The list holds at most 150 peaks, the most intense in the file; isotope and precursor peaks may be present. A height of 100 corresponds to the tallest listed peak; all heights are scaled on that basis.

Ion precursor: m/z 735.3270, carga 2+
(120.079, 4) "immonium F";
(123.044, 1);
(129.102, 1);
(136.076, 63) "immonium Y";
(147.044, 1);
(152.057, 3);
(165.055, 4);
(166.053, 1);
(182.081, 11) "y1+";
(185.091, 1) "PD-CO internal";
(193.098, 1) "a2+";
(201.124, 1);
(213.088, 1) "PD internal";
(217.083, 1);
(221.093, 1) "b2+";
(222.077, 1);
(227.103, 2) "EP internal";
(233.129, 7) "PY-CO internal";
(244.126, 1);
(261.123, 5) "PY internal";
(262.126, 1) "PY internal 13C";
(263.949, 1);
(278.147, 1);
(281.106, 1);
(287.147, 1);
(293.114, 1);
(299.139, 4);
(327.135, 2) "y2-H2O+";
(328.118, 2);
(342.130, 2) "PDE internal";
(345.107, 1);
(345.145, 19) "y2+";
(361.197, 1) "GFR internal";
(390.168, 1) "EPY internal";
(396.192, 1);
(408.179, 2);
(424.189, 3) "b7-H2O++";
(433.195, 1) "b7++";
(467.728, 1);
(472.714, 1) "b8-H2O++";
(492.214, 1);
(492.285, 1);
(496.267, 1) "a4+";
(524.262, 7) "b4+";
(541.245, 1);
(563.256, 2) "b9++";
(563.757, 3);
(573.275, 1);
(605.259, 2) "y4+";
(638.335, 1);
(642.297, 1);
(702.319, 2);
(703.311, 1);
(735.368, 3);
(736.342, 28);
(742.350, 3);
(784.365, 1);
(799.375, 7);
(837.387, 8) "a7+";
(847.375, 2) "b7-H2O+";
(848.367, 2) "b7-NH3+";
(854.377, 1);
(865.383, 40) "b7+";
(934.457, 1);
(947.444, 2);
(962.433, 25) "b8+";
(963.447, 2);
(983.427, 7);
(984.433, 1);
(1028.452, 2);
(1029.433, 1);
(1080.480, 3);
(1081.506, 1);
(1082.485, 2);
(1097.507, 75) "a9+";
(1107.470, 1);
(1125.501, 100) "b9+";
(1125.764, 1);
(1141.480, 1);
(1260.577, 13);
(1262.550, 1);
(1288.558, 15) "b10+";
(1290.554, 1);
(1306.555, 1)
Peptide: YGFRPDEPYYY, secure, 99%
Modified residues: none | Formula: C72H88N14O20 | Mass error: +6.5 ppm | Matched intensity: 77% | Measured neutral mass: 1468.639 Da | Stretches of unproven order: Y1-G2, F3-R4, P5-E7

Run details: Sample source (organism): Homo sapiens. The sample: strain: C1R.B*35:01; material: B-lymphoblastoid cells; genotype: transfected with HLA-B*35:01; treatment: uninfected; extract: HLA class I peptides immunopurified with W6/32 antibody; fraction: pool 2. The peptides under study were measured in the absence of a protease digestion step. Spectra were acquired on Q Exactive.